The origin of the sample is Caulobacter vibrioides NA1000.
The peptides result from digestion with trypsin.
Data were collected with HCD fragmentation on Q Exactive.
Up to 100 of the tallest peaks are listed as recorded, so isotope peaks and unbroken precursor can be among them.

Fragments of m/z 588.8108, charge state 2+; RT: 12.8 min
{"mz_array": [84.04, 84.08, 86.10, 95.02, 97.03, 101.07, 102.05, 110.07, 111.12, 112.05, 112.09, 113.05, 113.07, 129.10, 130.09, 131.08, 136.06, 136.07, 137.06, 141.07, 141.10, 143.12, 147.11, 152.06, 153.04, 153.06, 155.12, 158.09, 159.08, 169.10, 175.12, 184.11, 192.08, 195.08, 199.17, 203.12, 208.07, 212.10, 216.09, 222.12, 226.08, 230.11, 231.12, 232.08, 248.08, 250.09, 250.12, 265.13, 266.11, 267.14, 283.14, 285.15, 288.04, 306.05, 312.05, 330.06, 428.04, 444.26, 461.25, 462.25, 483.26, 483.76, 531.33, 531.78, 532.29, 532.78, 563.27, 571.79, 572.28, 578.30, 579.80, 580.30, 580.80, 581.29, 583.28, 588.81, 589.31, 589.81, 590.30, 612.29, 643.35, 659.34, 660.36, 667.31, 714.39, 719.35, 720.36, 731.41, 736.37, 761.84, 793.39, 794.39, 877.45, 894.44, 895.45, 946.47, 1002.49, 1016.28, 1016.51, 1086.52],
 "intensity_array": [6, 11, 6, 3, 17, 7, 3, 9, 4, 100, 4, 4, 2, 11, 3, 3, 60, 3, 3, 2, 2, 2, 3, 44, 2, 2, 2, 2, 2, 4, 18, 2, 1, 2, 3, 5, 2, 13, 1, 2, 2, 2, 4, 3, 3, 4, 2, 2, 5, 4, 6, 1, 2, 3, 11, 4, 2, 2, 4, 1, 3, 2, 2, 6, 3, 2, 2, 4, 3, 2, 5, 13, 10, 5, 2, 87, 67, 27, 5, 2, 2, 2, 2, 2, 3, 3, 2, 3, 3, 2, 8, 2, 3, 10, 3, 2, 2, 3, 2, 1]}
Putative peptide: NPAYAETVRR (0.99)
Modified residues: none
Formula: C50H81N17O16
Precursor error: +2.0 ppm
Intensity explained: 42%
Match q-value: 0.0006
Protein: Glutathione hydrolase proenzyme (CCNA_00565, A0A0H3C5S0)
Taxon: Caulobacter vibrioides
Peak identities: 84.04 (imm. E-H2O); 102.05 (imm. E); 112.09 (imm. R-NH3); 136.07 (imm. Y); 158.09 (y(1)-NH3); 175.12 (y(1)); 184.11 (a(2)); 195.08 (b(2)-NH3); 212.10 (b(2)); 265.13 (b(3)-H2O); 266.11 (b(3)-NH3); 283.14 (b(3)); 483.26 (y(8)++); 483.76 (y(8)++ M+1); 531.33 (y(4)); 531.78 (y(9)++); 532.29 (y(9)++ M+1); 532.78 (y(9)++ M+2); 579.80 (p-H2O++); 580.30 (p-NH3++); 580.80 (p-NH3++ M+1); 588.81 (p++); 589.31 (p++ M+1); 589.81 (p++ M+2); 590.30 (p++ M+3); 643.35 (y(5)-NH3); 714.39 (y(6)-NH3); 731.41 (y(6)); 877.45 (y(7)-NH3); 1002.49 (b(9))